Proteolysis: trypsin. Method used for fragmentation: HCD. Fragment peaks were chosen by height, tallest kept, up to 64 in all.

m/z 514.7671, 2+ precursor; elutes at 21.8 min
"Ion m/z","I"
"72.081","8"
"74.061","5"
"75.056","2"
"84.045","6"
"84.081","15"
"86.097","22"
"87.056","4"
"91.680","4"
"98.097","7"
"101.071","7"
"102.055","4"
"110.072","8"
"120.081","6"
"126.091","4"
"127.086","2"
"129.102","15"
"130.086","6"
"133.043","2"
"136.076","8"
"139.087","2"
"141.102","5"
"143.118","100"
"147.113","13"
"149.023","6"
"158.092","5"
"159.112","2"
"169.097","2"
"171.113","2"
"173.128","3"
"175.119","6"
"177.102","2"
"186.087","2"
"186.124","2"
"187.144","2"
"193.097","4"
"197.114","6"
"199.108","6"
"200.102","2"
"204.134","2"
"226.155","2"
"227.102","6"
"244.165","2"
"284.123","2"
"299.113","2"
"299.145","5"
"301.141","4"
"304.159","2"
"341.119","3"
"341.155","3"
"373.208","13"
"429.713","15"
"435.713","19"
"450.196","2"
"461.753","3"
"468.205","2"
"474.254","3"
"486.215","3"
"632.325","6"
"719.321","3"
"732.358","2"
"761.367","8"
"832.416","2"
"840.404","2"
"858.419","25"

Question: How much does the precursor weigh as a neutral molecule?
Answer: It comes to 1027.520 Da, via (m/z − 1.00728) × 2.

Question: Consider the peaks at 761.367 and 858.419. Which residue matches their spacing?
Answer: The observed gap, 97.052, agrees with the residue mass of proline (P), 97.053.

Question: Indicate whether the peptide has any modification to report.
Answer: Yes, it bears carbamidomethylation on the N-terminus.

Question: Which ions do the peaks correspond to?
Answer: {"y1 +K": 147.113, "y3 +PE": 373.208, "y4 +T": 474.254, "y6 +GT": 632.325, "y7 +E": 761.367, "y8 +P": 858.419, "y8²⁺": 429.713, "b1 +[+57.0215]-L": 171.113, "y1-H2O": 129.102, "y1-NH3": 130.086, "y8-H2O": 840.404, "a1": 143.118, "internal-TP": 199.108, "internal-PE": 227.102, "internal-PEG": 284.123, "internal-PEGTT": 486.215, "T immonium": 74.061, "E-H2O immonium": 84.045, "K-NH3 immonium": 84.081, "L/I immonium": 86.097, "E immonium": 102.055}

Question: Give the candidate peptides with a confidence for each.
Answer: [+57.0215]-LPEGTTPEK
How sure: 0.90
Next best: none in contention

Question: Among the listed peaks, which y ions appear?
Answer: y1, y3, y4, y6, y7 and y8.

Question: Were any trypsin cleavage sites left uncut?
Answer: No.

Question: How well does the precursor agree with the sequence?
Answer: Referenced to the computed m/z of 514.7666, the error is +1.0 ppm.

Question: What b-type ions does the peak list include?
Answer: b1.